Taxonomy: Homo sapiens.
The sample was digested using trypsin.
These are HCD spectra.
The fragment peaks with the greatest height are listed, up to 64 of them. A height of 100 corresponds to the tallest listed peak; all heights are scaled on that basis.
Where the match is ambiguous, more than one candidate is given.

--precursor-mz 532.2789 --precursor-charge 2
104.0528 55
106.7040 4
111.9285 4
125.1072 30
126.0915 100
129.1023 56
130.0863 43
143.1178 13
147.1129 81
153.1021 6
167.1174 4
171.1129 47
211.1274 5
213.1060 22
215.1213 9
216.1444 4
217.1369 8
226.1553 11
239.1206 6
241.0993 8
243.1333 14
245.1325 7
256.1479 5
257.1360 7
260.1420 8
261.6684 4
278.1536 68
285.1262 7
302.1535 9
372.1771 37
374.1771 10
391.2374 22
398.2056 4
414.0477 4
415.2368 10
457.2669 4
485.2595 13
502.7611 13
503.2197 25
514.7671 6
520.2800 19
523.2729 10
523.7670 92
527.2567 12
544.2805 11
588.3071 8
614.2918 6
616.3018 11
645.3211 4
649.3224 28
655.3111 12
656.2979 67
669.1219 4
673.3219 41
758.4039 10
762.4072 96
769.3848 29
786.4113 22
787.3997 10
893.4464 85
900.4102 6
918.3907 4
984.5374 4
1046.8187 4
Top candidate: [Acetyl]-KMLEEIMK
P(correct): 99%
PTMs: acetylation on the N-terminus; Chemical formula: C46H82N10O14S2; Precursor error: -2.0 ppm; Intensity explained: 76%; Source protein: Fibrinogen gamma chain (FGG, P02679); Protein positions: 114-121; Neutral mass: 1062.543 Da
Labelled peaks:
- 104.0528: imm. M
- 129.1023: y1-H2O
- 130.0863: y1-NH3
- 143.1178: a1
- 147.1129: y1
- 171.1129: b1
- 217.1369: internal ML-CO
- 243.1333: internal LE
- 245.1325: internal ML
- 260.1420: y2-H2O
- 278.1536: y2
- 285.1262: b2-NH3
- 302.1535: b2
- 372.1771: internal LEE
- 374.1771: internal MLE
- 391.2374: y3
- 415.2368: b3
- 485.2595: internal LEEI
- 503.2197: internal MLEE
- 520.2800: y4
- 523.2729: precursor-H2O++
- 523.7670: precursor-NH3++
- 527.2567: b4-NH3
- 544.2805: b4
- 649.3224: y5
- 655.3111: b5-H2O
- 656.2979: b5-NH3
- 673.3219: b5
- 762.4072: y6
- 769.3848: b6-NH3
- 786.4113: b6
- 893.4464: y7